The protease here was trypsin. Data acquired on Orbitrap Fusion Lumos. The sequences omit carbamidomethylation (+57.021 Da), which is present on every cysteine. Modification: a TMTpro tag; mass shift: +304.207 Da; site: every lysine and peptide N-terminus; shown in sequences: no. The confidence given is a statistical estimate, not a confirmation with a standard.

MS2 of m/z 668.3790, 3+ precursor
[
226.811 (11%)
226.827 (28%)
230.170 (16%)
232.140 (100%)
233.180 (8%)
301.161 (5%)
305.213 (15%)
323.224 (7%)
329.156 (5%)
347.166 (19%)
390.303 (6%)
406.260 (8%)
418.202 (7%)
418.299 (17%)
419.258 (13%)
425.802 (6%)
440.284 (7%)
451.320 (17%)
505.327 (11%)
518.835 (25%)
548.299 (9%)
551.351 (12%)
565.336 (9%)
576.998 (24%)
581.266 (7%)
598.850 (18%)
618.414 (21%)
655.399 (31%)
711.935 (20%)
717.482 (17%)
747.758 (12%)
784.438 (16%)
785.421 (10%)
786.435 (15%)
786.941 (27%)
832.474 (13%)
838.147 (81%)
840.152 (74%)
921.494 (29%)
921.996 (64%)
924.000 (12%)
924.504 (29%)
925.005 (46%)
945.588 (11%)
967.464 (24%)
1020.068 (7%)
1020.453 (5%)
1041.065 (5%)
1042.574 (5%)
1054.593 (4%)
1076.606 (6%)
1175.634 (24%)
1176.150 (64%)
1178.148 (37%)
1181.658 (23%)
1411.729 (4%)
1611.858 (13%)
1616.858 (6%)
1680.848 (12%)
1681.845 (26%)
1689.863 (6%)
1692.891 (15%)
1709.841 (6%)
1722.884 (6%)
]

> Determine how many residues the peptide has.
Its length is 12 residues.

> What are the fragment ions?
232.140 [y2], 305.213 [whole tag], 329.156 [y3-18], 347.166 [y3], 390.303 [a1], 418.202 [y4], 418.299 [b1], 425.802 [b2^2], 518.835 [b4^2], 581.266 [y5], 598.850 [b5^2], 711.935 [b7^2], 967.464 [y8]

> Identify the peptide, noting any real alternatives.
LKADCLLYAN[Deamidated]GR (0.99)

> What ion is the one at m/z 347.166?
Peak m/z 347.166 -> y3: the last 3 residues (NGR), charge 1+.

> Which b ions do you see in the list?
b1, b2, b4, b5 and b7.